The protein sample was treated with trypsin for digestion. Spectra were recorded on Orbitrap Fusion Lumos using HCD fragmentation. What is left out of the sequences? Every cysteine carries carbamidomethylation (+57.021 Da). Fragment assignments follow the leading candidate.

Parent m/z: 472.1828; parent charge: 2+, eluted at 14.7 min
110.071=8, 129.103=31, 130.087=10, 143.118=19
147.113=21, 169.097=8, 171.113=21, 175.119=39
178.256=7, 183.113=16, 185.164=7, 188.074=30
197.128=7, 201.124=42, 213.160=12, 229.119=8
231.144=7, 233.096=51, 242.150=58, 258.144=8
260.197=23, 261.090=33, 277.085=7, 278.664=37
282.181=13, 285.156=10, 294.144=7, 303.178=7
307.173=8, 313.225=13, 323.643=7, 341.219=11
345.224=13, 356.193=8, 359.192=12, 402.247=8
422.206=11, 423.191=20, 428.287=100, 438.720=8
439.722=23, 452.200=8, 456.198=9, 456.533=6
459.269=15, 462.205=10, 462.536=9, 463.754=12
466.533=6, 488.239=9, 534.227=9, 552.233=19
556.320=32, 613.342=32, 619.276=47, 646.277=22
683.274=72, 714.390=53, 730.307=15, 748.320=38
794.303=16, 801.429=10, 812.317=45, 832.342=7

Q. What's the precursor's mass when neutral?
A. Evaluating 2 × (m/z − 1.00728) gives 942.351 Da.

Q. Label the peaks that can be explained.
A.
y5	683.274
a2	233.096
y5-CH4SO	619.276
y6	812.317
y6-CH4SO	748.320
b2	261.090
y1-H2O	129.103
y1	147.113
y3	423.191
y4	552.233
y6-H2O	794.303
y3-CH4SO	359.192
y1-NH3	130.087
y4-H2O	534.227
y4-CH4SO	488.239
y2-H2O	258.144

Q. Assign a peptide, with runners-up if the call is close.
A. MEMEM(ox)EK
Confidence in the match: very strong
Probably mixed in: EVTGPGVQR (2+, m/z 471.76): y1 175.119, b2 229.119, y2 303.178, y3 402.247, y4 459.269, y5 556.320, y6 613.342, y7 714.390